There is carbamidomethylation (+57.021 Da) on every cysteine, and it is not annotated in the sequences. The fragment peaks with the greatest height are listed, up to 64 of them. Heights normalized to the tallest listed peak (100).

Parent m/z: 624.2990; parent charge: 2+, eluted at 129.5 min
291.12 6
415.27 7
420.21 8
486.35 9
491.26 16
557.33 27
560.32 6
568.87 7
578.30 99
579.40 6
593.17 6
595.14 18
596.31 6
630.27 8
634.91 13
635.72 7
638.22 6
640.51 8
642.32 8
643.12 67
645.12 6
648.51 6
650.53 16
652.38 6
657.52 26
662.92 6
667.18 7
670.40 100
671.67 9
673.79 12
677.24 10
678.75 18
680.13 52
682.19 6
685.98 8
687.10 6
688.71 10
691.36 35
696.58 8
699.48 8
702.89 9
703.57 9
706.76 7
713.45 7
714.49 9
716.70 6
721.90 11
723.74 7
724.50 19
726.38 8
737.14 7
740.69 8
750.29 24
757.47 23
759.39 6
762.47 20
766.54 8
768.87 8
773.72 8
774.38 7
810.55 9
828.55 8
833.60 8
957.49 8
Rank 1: DLWAALSAESGQ
Match probability: 0.99
Also possible: -
Modified residues: none
Share of listed intensity explained: 43%
Backbone bonds with an ion: 7 of 11
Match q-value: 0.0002
Protein: Aminopeptidase 1 (ape1, Q9USX1)
Residues: 441-452
Observed mass: 1246.583 Da
Order not fixed by the main ion series: D1-W3, S10-Q12
Peak annotations: 291.12 y(3); 415.27 b(3); 420.21 y(4); 486.35 b(4); 491.26 y(5); 557.33 b(5); 560.32 y(6)-H2O; 578.30 y(6); 579.40 y(6) M+1; 652.38 b(6)-H2O; 670.40 b(6); 691.36 y(7); 757.47 b(7); 762.47 y(8); 810.55 b(8)-H2O; 828.55 b(8); 833.60 y(9); 957.49 b(9)

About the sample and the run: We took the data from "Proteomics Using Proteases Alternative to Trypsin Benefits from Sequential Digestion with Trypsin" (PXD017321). The sample was prepared from Schizosaccharomyces pombe OY26. Experimental condition: strain: oy26; material: whole cell lysate; extract: in-gel digest with AspN. Proteolytic enzyme: Asp-N. The peptide ions were fragmented by CID; the mass spectrometer was LTQ Orbitrap Elite. The fragment scans are low resolution (about ±0.5 m/z).